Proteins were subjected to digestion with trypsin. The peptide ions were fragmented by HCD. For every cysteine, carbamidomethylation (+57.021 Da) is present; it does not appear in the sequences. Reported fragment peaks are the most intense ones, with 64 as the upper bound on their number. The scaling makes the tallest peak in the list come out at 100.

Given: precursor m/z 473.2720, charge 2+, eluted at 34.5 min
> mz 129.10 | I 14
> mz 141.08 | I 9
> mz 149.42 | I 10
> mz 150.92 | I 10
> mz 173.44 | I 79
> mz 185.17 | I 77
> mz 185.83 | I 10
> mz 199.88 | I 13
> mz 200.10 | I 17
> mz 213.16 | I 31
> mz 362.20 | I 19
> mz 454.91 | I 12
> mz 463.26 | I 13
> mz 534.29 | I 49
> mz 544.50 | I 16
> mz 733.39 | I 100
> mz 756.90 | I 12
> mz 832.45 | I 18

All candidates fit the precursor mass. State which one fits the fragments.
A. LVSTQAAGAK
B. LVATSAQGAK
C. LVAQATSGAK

(C)

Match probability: 0.99
Fragment assignments:
362.20: y4
463.26: y5
534.29: y6
733.39: y8
832.45: y9
213.16: b2
129.10: y1-H2O
185.17: a2
200.10: int AQ